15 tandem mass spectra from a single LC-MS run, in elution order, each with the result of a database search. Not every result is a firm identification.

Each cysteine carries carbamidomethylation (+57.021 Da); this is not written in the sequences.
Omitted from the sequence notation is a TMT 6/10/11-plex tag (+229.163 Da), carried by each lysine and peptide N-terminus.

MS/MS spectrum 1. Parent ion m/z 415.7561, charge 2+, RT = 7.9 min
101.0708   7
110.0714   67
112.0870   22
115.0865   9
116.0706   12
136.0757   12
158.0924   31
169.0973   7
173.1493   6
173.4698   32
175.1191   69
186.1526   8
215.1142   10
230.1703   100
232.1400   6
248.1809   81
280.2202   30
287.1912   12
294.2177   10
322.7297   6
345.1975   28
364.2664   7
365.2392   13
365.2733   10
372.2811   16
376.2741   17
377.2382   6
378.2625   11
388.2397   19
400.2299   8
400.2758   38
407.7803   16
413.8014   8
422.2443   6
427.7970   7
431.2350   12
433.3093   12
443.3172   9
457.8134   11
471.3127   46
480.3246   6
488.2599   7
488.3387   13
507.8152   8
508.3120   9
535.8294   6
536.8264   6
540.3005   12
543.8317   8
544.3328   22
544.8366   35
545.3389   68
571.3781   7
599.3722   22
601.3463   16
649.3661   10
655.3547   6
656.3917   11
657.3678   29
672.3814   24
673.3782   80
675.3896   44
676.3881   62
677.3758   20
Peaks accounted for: none
First choice: no confident match
Observed mass: 829.498 Da

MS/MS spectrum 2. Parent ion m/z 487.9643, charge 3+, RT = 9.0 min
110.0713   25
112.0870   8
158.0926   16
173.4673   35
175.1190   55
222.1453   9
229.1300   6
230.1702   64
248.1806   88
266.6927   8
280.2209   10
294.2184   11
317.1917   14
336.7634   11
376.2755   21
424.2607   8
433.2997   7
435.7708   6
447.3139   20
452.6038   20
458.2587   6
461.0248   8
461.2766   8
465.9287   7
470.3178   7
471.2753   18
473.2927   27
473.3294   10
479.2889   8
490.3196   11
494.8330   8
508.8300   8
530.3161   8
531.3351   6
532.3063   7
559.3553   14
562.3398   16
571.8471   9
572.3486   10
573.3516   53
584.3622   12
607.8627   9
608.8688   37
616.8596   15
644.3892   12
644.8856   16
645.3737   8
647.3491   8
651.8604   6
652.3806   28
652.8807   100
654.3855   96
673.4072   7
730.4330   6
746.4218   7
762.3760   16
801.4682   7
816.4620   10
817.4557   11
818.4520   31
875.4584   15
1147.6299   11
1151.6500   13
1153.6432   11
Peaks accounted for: 175.1190 -> y(1)+, 317.1917 -> y(3)+, 762.3760 -> y(8)+, 875.4584 -> y(9)+, 294.2184 -> b(1)++, 508.8300 -> b(6)++, 573.3516 -> b(7)++, 608.8688 -> b(8)++, 644.3892 -> b(9)++, 158.0926 -> y(1)-NH3+, 229.1300 -> y(2)-NH3+, 112.0870 -> immonium R-NH3, 230.1702 -> tag ion, 644.8856 -> b(9)++ isotope
First choice: KIGASTEAAR
Certainty: highly likely
Formula: C57[13C]8H114N16[15N]2O19; Calculated mass: 1460.8717 Da; Bonds covered: 6 of 9; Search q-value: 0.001; Observed mass: 1460.871 Da; Order not shown by the fragments: G3-T6

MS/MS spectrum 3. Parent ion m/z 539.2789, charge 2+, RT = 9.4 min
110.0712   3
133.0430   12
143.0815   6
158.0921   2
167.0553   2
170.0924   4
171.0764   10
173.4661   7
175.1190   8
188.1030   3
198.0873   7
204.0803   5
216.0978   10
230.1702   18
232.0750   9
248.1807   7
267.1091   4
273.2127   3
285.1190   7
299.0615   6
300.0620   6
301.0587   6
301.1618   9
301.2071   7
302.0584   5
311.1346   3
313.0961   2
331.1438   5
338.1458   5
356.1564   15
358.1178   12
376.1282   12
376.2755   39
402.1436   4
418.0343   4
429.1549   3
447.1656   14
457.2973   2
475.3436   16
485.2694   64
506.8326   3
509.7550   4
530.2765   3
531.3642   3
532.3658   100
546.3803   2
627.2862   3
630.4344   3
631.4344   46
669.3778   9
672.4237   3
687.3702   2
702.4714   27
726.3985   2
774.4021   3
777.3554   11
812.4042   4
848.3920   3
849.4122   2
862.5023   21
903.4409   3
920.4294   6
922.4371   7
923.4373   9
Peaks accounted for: 175.1190 -> y(1)+, 777.3554 -> y(7)+, 301.2071 -> b(1)+, 687.3702 -> b(5)+, 774.4021 -> b(6)+, 903.4409 -> b(7)+, 158.0921 -> y(1)-NH3+, 216.0978 -> y(4)-NH3++, 273.2127 -> a(1)+, 530.2765 -> parent-H2O++, 230.1702 -> tag ion
First choice: APTMGSER
Certainty: about even
Observed mass: 1076.543 Da

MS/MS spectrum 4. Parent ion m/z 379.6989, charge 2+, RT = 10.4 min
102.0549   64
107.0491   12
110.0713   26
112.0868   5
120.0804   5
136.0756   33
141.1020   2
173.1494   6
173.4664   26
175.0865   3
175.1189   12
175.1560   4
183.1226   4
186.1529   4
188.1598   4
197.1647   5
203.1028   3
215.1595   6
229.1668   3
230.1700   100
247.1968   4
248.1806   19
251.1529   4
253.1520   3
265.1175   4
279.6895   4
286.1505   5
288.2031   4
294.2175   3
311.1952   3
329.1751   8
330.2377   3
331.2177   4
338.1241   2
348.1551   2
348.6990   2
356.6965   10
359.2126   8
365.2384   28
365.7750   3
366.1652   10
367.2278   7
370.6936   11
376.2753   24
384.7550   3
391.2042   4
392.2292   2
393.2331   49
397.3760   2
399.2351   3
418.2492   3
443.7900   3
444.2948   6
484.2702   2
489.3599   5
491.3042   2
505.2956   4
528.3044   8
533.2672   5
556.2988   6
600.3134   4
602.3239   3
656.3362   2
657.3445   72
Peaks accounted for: none
First choice: no confident match
Observed mass: 757.383 Da

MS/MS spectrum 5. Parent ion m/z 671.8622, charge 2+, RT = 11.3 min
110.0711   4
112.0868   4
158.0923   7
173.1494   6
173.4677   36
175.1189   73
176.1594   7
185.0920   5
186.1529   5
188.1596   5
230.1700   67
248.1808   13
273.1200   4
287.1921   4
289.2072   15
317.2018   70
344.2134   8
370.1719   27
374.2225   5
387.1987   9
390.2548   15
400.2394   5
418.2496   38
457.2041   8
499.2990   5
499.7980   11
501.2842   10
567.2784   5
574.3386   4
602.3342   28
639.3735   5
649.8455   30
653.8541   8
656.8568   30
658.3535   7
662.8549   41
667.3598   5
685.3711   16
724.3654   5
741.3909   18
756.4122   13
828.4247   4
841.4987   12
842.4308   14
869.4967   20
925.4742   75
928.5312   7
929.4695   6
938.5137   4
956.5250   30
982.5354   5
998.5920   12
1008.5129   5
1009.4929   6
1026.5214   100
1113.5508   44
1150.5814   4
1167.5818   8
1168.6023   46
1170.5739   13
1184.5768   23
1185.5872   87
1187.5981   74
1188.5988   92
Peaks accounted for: 175.1189 -> y(1)+, 387.1987 -> y(3)+, 741.3909 -> y(7)+, 828.4247 -> y(8)+, 925.4742 -> y(9)+, 1026.5214 -> y(10)+, 317.2018 -> b(1)+, 418.2496 -> b(2)+, 602.3342 -> b(4)+, 756.4122 -> b(6)+, 869.4967 -> b(7)+, 956.5250 -> b(8)+, 1168.6023 -> b(10)+, 158.0923 -> y(1)-NH3+, 273.1200 -> y(2)-NH3+, 370.1719 -> y(3)-NH3+, 457.2041 -> y(4)-NH3+, 724.3654 -> y(7)-NH3+, 1008.5129 -> y(10)-H2O+, 1009.4929 -> y(10)-NH3+, 400.2394 -> b(2)-H2O+, 938.5137 -> b(8)-H2O+, 289.2072 -> a(1)+, 390.2548 -> a(2)+, 574.3386 -> a(4)+, 841.4987 -> a(7)+, 928.5312 -> a(8)+, 662.8549 -> parent-H2O++, 185.0920 -> int. PS, 567.2784 -> int. PGLSPD, 112.0868 -> immonium R-NH3, 230.1700 -> tag ion
First choice: STPSPGLSPDR
Certainty: almost certain
Formula: C54[13C]4H96N15[15N]O20; Calculated mass: 1341.7091 Da; Bonds covered: 8 of 10; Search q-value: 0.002; Observed mass: 1341.710 Da; Order not shown by the fragments: P5-G6, P9-D10

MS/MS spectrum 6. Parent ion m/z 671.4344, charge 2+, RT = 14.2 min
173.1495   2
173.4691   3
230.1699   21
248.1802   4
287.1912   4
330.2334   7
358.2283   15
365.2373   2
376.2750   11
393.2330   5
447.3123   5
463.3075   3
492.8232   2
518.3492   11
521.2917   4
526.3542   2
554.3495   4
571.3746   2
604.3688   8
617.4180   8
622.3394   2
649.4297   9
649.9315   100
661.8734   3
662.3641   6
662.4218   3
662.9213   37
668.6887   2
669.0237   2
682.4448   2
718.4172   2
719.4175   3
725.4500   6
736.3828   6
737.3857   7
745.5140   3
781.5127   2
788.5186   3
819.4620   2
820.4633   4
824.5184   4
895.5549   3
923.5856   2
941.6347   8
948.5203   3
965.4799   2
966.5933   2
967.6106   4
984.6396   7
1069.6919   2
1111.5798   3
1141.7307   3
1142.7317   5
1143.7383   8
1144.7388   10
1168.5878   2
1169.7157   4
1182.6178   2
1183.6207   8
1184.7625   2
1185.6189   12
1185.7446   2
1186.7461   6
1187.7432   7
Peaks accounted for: 376.2750 -> y(1)+, 447.3123 -> y(2)+, 518.3492 -> y(3)+, 617.4180 -> y(4)+, 725.4500 -> b(4)+, 824.5184 -> b(5)+, 895.5549 -> b(6)+, 966.5933 -> b(7)+, 662.4218 -> parent-H2O++, 662.9213 -> parent-NH3++, 230.1699 -> tag ion
First choice: IPREVAAK
Certainty: about even
Observed mass: 1340.854 Da

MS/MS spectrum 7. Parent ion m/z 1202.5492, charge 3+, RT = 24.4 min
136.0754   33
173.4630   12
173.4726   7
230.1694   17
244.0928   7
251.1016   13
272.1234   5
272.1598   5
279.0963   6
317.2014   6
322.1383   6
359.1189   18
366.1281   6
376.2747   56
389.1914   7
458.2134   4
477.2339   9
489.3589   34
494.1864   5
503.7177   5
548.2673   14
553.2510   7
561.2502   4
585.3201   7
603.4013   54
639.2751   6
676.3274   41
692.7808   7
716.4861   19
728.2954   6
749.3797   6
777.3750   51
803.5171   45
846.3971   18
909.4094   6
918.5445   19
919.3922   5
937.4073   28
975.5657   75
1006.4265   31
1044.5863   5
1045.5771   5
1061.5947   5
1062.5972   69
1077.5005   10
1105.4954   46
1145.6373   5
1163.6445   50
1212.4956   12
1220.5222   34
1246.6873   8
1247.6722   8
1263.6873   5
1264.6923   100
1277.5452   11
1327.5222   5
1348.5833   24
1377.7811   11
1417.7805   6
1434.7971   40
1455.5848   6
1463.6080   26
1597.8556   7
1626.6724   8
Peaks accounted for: none
First choice: unknown
Observed mass: 3604.626 Da

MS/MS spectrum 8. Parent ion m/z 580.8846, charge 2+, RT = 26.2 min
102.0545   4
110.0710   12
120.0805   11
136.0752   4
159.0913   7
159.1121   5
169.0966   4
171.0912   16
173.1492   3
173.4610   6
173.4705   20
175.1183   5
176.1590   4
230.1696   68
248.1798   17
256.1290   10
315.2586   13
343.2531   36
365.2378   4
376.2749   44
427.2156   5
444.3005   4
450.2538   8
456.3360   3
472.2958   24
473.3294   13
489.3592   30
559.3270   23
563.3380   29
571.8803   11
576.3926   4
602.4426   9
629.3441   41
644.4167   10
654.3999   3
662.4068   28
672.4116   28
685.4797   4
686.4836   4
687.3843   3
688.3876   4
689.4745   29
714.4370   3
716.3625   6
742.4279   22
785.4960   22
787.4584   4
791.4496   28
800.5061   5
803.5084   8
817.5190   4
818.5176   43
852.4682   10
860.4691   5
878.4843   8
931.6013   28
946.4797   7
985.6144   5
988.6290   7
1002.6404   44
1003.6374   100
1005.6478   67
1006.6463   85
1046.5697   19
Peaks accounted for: none
First choice: unknown
Observed mass: 1159.755 Da

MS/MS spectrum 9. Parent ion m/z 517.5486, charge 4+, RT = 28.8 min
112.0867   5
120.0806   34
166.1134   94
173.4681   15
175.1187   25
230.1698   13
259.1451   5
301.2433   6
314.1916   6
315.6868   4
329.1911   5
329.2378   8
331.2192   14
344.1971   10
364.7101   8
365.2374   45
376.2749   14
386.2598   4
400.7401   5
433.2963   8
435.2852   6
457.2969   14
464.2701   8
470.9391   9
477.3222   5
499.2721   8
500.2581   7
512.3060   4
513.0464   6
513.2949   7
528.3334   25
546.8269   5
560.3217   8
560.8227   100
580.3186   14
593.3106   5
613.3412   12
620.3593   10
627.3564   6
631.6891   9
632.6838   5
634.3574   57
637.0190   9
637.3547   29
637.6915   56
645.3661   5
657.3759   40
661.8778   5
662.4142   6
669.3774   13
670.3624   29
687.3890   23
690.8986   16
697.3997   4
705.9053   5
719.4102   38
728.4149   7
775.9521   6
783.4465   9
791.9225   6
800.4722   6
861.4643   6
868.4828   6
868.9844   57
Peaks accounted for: none
First choice: no confident match
Observed mass: 2066.165 Da

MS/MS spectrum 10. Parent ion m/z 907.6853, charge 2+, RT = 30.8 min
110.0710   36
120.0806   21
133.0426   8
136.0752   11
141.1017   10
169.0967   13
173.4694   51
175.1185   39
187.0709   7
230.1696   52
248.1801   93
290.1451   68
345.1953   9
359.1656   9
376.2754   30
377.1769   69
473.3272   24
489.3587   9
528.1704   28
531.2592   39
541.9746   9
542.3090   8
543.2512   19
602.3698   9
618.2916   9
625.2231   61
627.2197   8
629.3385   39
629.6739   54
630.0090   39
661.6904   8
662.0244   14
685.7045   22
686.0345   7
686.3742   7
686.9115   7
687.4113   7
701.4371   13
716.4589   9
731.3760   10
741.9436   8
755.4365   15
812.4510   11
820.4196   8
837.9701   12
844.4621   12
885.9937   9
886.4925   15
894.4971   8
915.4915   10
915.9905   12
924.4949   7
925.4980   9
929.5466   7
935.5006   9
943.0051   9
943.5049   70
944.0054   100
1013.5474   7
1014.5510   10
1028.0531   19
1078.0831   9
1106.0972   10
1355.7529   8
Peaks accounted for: none
First choice: unassigned
Observed mass: 1813.356 Da

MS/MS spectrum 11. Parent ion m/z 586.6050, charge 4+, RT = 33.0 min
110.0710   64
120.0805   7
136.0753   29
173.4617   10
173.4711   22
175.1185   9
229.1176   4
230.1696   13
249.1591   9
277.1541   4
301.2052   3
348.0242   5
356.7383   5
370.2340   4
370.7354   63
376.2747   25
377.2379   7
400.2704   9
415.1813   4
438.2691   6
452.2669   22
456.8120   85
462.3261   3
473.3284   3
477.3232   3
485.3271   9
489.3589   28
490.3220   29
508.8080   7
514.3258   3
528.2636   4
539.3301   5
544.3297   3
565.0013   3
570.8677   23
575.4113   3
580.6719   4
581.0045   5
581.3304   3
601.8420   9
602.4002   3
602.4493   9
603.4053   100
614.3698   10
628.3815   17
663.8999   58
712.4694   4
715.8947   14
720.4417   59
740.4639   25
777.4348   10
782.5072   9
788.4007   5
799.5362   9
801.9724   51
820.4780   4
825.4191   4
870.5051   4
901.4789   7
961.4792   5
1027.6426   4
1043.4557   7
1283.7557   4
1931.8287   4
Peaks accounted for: none
First choice: no peptide assigned
Observed mass: 2342.391 Da

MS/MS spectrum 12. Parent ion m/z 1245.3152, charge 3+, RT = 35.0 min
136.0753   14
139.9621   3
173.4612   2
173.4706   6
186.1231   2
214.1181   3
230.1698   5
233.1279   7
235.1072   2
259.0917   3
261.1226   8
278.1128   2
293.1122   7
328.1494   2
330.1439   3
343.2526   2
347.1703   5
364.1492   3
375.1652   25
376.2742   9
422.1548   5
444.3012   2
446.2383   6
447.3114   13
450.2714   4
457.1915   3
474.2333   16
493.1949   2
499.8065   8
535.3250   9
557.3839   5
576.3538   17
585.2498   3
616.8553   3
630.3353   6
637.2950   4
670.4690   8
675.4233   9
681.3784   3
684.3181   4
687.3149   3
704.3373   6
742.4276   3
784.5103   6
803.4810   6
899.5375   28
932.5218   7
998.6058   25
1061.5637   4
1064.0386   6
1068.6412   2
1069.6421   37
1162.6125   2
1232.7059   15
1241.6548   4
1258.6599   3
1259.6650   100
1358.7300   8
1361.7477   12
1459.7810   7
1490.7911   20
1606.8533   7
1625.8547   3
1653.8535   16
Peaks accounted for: none
First choice: unidentified
Observed mass: 3732.924 Da

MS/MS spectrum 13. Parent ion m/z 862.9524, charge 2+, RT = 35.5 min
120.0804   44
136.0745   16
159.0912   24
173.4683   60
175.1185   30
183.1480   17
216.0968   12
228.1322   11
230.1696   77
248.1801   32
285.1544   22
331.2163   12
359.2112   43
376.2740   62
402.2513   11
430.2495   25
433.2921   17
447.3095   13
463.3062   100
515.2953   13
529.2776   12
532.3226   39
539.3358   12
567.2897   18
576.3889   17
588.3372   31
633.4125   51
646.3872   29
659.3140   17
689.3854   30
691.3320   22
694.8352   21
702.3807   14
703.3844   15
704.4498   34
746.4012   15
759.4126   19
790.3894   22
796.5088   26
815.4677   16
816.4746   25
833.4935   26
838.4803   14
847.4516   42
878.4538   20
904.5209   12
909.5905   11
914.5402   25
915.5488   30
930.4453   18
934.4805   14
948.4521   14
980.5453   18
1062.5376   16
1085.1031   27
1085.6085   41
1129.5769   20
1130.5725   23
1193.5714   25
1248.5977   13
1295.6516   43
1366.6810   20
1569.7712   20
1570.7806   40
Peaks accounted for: 175.1185 -> y(1)+, 532.3226 -> y(4)+, 847.4516 -> y(6)+, 1295.6516 -> y(10)+, 1366.6810 -> y(11)+, 359.2112 -> b(1)+, 430.2495 -> b(2)+, 878.4538 -> b(6)+, 1193.5714 -> b(8)+, 515.2953 -> y(4)-NH3+, 331.2163 -> a(1)+, 402.2513 -> a(2)+, 120.0804 -> immonium F, 159.0912 -> immonium W, 230.1696 -> tag ion
First choice: EAPFGFWEPFLR
Certainty: more likely than not
Observed mass: 1723.890 Da

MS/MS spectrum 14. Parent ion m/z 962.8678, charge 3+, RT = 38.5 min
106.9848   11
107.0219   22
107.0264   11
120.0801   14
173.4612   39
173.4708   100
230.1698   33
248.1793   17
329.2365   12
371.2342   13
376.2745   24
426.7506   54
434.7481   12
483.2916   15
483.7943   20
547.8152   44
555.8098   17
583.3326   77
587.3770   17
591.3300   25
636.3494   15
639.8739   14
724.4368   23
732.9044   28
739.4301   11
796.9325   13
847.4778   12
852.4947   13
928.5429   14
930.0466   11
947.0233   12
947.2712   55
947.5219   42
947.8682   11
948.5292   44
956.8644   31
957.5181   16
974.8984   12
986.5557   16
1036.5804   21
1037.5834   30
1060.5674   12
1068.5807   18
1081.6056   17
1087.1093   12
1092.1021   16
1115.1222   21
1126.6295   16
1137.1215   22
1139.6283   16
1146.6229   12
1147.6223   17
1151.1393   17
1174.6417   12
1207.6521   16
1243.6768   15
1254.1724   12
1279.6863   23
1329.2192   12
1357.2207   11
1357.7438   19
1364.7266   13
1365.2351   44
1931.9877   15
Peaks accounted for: none
First choice: unidentified
Observed mass: 2885.582 Da

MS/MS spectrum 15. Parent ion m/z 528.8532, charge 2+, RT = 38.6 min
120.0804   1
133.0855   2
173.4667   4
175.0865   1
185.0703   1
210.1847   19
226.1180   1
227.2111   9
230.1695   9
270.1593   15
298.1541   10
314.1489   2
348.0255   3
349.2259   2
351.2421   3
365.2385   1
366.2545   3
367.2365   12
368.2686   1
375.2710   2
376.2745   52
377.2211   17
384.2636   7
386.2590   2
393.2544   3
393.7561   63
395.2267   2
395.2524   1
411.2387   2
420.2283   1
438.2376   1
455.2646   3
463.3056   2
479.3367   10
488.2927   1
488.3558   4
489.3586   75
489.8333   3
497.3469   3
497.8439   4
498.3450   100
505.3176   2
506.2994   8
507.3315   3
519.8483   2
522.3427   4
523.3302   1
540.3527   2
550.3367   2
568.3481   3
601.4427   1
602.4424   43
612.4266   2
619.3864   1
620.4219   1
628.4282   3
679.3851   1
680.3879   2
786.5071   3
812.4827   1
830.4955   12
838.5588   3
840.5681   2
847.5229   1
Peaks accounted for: none
First choice: not identified
Observed mass: 1055.692 Da

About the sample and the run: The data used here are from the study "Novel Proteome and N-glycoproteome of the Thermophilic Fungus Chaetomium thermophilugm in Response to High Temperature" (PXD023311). Sampled organism(s): Thermochaetoides thermophila. Recorded for this sample: strain: CGMCC 3.17990; material: mycelium; medium: CCM medium; time: 3 days growth; temperature: 30, 50 and 55 °C mixed in one TMT set; fraction: 15. Proteins were cut into peptides with trypsin. Fragmentation by HCD; spectra measured on Q Exactive Plus.